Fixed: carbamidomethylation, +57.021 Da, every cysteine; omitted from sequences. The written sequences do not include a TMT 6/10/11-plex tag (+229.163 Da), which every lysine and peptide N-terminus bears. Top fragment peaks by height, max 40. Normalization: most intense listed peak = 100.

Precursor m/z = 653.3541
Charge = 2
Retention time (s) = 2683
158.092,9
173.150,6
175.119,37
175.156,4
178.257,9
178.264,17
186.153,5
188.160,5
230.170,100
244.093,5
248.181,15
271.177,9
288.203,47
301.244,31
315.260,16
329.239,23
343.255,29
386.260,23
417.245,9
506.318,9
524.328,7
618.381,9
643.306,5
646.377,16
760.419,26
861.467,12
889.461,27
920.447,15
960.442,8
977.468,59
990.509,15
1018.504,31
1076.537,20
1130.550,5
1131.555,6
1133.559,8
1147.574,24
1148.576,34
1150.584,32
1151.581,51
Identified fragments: 175.12 -> y1+ +R, 288.20 -> y2+ +L, 417.25 -> y3+ +E, 920.45 -> y7+, 977.47 -> y8+ +G, 329.24 -> b1+ +V, 386.26 -> b2+ +G, 646.38 -> b4+ +PY, 760.42 -> b5+ +N, 889.46 -> b6+ +E, 1018.50 -> b7+ +E, 158.09 -> y1-NH3+, 271.18 -> y2-NH3+, 643.31 -> y5-NH3+, 960.44 -> y8-NH3+, 301.24 -> a1+, 618.38 -> a4+, 861.47 -> a6+, 990.51 -> a7+, 244.09 -> int(NE), 230.17 -> whole tag
Peptide candidates:
- VGPYNEELR 99%
Calculated mass: 1304.6928 Da | Explained intensity: 63% | Bonds covered: 7 of 8 | Order taken from the database: P3-Y4

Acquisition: organism=Cricetulus griseus. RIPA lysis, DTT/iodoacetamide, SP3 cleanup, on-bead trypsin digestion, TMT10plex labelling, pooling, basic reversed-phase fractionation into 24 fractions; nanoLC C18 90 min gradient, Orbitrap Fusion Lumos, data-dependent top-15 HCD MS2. The sample: tmt channels: CHO-K1-IgG cells, CHL-YN-IgG cells, lung tissue (triplicates); fraction: 23. Proteolytic enzyme: trypsin. MS2 spectra: HCD, acquired on Orbitrap Fusion Lumos.